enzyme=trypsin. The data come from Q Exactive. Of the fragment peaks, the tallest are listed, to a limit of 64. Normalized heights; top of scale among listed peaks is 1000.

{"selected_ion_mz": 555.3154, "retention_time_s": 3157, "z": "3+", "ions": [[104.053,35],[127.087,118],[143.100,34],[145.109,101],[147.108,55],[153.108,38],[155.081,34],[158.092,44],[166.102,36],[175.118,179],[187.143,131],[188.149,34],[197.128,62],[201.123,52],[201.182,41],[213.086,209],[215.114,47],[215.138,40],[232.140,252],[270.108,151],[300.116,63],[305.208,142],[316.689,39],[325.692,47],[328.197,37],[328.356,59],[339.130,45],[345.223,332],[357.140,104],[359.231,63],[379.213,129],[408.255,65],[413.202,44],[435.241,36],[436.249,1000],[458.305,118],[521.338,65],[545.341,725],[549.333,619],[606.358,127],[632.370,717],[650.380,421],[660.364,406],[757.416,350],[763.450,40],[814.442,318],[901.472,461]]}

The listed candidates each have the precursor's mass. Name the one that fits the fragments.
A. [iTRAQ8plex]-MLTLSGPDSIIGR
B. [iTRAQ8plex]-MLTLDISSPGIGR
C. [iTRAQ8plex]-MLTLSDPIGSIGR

A = [iTRAQ8plex]-MLTLSGPDSIIGR. Matches (b and y ions) = 13 for A, 7 for B and 8 for C.

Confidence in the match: near certain, 99%
Peak annotations: 104.05 = M immonium | 127.09 = internal GP-CO | 155.08 = internal GP | 158.09 = y1-NH3 | 175.12 = y1 | 187.14 = internal LT-CO | 197.13 = internal LT-H2O | 201.12 = internal LS | 213.09 = internal PD | 215.11 = y2-NH3 | 215.14 = internal LT | 232.14 = y2 | 270.11 = internal GPD | 300.12 = internal PDS | 328.20 = y3-NH3 | 345.22 = y3 | 357.14 = internal SGPD | 379.21 = y7 2+ | 408.26 = a1 | 413.20 = internal PDSI | 436.25 = b1 | 458.31 = y4 | 521.34 = a2 | 545.34 = y5 | 549.33 = b2 | 632.37 = b3-H2O | 650.38 = b3 | 660.36 = y6 | 757.42 = y7 | 814.44 = y8 | 901.47 = y9